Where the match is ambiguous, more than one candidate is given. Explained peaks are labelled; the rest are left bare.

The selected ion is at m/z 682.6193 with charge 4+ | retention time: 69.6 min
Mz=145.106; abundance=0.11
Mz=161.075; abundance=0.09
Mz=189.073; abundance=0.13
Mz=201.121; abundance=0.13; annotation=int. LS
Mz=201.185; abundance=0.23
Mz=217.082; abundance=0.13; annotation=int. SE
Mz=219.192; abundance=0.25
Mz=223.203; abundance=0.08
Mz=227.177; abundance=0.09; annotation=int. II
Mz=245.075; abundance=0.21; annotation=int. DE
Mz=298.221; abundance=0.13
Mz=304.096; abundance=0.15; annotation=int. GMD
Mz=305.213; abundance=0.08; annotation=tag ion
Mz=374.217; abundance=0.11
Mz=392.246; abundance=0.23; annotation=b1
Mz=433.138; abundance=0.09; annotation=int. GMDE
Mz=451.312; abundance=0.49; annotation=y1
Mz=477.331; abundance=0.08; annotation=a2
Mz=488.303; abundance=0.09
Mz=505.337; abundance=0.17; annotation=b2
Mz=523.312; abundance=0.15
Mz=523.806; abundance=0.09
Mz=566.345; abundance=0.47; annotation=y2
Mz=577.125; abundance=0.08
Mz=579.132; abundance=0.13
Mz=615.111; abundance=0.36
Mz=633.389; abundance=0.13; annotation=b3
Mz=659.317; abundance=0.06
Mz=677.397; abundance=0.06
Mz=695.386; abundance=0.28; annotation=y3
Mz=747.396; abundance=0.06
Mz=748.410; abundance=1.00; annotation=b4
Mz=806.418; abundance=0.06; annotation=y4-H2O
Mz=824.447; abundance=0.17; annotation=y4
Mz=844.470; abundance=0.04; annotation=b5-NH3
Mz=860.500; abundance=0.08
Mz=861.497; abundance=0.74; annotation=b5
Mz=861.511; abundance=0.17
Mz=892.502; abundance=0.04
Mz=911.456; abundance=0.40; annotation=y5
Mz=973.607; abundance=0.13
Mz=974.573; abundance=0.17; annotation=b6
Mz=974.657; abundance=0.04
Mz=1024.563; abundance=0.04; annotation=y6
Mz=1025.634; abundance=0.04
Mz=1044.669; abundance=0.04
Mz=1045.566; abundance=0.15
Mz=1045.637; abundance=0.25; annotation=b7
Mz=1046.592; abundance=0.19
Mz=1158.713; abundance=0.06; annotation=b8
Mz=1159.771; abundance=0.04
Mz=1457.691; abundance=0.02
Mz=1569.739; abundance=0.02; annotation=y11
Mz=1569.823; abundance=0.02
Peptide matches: {"(+304.21)-SLQDIIAILGMDELSEEDK(+304.21)": "near certain, 99%"}
Molecular formula: C104[13C]14H199N27[15N]2O41S | Theoretical neutral mass: 2726.4509 Da | Backbone bonds with an ion: 14 of 18 | Organism: Homo sapiens | Measured neutral mass: 2726.448 Da

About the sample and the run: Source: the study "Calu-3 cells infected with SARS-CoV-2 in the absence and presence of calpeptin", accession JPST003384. Origin (species): Homo sapiens. Protein cleavage by trypsin. For these measurements the instrument was TripleTOF 5600.